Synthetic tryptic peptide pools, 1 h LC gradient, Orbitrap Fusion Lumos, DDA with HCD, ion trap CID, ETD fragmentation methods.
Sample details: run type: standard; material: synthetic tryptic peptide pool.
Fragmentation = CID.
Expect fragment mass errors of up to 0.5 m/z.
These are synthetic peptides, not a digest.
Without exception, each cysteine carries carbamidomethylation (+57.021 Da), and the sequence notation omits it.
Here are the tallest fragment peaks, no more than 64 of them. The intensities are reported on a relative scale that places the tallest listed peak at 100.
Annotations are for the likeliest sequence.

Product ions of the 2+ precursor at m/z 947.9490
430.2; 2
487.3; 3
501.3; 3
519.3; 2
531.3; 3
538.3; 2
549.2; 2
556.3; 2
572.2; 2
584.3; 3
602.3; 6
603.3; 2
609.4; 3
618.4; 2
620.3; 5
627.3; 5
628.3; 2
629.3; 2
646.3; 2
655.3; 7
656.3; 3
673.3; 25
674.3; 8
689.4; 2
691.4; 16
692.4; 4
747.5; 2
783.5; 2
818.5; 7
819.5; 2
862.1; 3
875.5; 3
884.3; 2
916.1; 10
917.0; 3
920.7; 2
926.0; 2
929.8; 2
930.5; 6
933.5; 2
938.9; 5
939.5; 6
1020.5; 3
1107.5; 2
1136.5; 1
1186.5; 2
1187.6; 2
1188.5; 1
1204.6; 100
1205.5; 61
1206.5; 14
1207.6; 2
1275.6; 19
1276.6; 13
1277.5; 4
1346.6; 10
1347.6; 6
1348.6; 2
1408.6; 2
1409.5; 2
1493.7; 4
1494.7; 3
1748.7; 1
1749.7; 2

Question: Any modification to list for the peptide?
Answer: Yes, it is modified: oxidation on M6.

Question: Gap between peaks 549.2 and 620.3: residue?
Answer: For a gap of 71.1, the match is alanine (A), with residue mass 71.0.

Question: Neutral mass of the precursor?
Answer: Subtract 1.00728 from the m/z and multiply the result by 2: 1893.883 Da.

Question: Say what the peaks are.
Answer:
487.3 → y4
618.4 → y5
689.4 → y6
933.5 → y8
1020.5 → y9
1204.6 → y11
1275.6 → y12
1346.6 → y13
1493.7 → y14
862.1 → y17++
549.2 → b6
620.3 → b7
691.4 → b8
875.5 → b10
1206.5 → b13
1277.5 → b14
1408.6 → b15
1187.6 → y11-NH3
531.3 → b6-H2O
602.3 → b7-H2O
673.3 → b8-H2O
938.9 → precursor-H2O++
603.3 → b7-H2O M+1
674.3 → b8-H2O M+1
692.4 → b8 M+1
1205.5 → y11 M+1
1207.6 → b13 M+1
1276.6 → y12 M+1
1347.6 → y13 M+1
1409.5 → b15 M+1

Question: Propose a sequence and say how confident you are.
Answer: ATSAAM[Oxidation]AAPSSDEAMNLIK
Probability correct: 0.99

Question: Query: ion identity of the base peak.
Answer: The annotation at m/z 1204.6 is y11, which stands for the last 11 residues (PSSDEAMNLIK), charge 1+.

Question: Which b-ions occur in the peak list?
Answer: b6, b7, b8, b10, b13, b14 and b15.

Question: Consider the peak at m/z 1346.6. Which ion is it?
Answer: The peak at m/z 1346.6 is assigned to y13, which represents the last 13 residues (AAPSSDEAMNLIK), charge 1+.

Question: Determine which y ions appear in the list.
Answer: y4, y5, y6, y8, y9, y11, y12, y13, y14 and y17.